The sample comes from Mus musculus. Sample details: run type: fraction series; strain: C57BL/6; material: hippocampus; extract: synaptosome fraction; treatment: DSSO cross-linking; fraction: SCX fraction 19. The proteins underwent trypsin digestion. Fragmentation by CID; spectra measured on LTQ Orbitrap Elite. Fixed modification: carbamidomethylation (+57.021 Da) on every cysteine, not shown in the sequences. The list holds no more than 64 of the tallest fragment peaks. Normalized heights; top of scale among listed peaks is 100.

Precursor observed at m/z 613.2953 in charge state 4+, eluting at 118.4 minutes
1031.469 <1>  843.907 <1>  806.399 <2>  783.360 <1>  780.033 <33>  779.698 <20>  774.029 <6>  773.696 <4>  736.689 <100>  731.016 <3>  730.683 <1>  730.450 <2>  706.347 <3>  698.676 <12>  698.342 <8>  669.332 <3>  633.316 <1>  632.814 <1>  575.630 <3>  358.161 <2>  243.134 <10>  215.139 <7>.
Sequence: LEDSYRFQFFQRDAEELEK
How sure: 90%
Not ruled out: none in contention
Modified residues: none; Molecular formula: C110H160N28O36; Theoretical neutral mass: 2449.1550 Da; Precursor mass error: -1.2 ppm; Explained intensity: 90%; Backbone bonds with an ion: 8 of 18; Source protein: Spectrin alpha chain, non-erythrocytic 1 (Sptan1, P16546); Location: 40-58; Organism: Mus musculus; Measured neutral mass: 2449.152 Da
Fragment assignments:
1031.469 <1> [b16 2+]  843.907 <1> [y13 2+]  806.399 <2> [n/a]  783.360 <1> [n/a]  780.033 <33> [y18 3+ 13C]  779.698 <20> [y18 3+]  774.029 <6> [n/a]  773.696 <4> [n/a]  736.689 <100> [y17 3+]  731.016 <3> [n/a]  730.683 <1> [n/a]  730.450 <2> [n/a]  706.347 <3> [y11 2+]  698.676 <12> [y16 3+ 13C]  698.342 <8> [y16 3+]  669.332 <3> [y15 3+]  633.316 <1> [y10 2+ 13C]  632.814 <1> [y10 2+]  575.630 <3> [n/a]  358.161 <2> [b3]  243.134 <10> [b2]  215.139 <7> [a2].